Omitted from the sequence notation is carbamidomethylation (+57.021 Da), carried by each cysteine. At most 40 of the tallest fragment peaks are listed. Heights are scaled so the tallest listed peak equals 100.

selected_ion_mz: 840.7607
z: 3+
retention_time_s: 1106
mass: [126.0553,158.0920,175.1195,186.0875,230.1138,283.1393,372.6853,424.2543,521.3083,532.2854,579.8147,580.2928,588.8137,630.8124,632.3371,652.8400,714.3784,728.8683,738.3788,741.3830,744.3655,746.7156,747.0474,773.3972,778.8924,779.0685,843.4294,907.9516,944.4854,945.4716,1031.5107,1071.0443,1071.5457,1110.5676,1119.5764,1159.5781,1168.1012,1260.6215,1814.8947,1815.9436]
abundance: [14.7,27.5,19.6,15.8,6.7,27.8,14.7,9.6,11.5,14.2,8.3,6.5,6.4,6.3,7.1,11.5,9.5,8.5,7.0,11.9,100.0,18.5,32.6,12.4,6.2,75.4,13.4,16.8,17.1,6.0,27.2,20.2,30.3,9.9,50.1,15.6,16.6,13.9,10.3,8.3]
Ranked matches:
1. NAPPPTKPVETQTQSTVPDKNDR (prob. 0.99)
Elemental formula: C106H174N32O39; Calculated monoisotopic mass: 2519.2616 Da; Error: -0.5 ppm; Share of listed intensity explained: 84%; From protein: LPS-assembly lipoprotein LptM (lptM, P0ADN8); Residues: 34-56; Protein's organism: Escherichia coli
Fragment assignments: [(158.0920, "a(2)"), (175.1195, "y(1)"), (186.0875, "b(2)"), (230.1138, "internal-TQ"), (283.1393, "b(3)"), (372.6853, "y(6)++"), (424.2543, "internal-PPTK"), (521.3083, "internal-PPPTK"), (532.2854, "y(4)"), (580.2928, "y(10)++"), (630.8124, "y(11)++"), (744.3655, "y(6)"), (746.7156, "y(20)+++"), (747.0474, "y(20)+++ iso1"), (779.0685, "y(21)+++"), (843.4294, "y(7)"), (907.9516, "y(16)++"), (944.4854, "y(8)"), (1031.5107, "y(9)"), (1071.0443, "y(19)++"), (1071.5457, "y(19)++ iso1"), (1110.5676, "y(20)-H2O++"), (1119.5764, "y(20)++"), (1159.5781, "y(10)"), (1168.1012, "y(21)++"), (1260.6215, "y(11)"), (1814.8947, "y(16)")]

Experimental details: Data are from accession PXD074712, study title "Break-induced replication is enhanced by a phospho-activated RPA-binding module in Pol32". Species listed for the study: Escherichia coli and Saccharomyces cerevisiae. Sample conditions: material: recombinant Trx-Pol32 RBM (aa 248-264) fusion protein expressed in E. coli; treatment: in vitro kinase reaction with TAP-tagged Cka2. Protease used: trypsin. Tandem mass spectra were obtained on Orbitrap Exploris 480 by means of HCD fragmentation.